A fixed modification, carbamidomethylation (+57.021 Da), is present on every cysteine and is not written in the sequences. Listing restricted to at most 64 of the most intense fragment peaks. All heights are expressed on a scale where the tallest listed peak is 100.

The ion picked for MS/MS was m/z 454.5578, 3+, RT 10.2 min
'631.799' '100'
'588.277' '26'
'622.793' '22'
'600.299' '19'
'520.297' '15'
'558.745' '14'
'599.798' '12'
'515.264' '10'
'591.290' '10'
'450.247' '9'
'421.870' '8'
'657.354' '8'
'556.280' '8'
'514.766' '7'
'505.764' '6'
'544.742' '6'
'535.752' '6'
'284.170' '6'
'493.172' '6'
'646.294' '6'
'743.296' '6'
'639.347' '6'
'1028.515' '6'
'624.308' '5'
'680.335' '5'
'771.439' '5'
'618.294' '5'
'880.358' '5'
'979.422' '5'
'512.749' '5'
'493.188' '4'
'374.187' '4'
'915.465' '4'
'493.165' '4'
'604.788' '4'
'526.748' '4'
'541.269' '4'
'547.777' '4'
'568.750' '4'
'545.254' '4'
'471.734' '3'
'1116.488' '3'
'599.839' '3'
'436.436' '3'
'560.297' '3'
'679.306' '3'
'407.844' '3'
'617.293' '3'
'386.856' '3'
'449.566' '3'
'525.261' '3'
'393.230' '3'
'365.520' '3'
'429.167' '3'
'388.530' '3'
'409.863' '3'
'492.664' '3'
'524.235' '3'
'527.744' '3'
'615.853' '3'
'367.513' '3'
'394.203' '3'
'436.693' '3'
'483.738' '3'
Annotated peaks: 284.170 = y2, 450.247 = y7^2, 505.764 = y8-H2O^2, 514.766 = y8^2, 520.297 = y4, 556.280 = y9-CH4SO^2, 588.277 = y9^2, 599.798 = y10-CH4SO^2, 622.793 = y10-H2O^2, 631.799 = y10^2, 657.354 = y5, 979.422 = b8, 1028.515 = y8
Putative peptide: VSM(ox)EEIHHVHK, secure
Mass error: -3.1 ppm
Explained intensity: 49%
Neutral mass: 1360.652 Da
Order not shown by the fragments: E5-I6, H10-K11

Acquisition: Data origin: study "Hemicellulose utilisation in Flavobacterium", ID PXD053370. Taxon: Flavobacterium sp. F52. Proteolysis: trypsin. Acquisition was done on Orbitrap Fusion.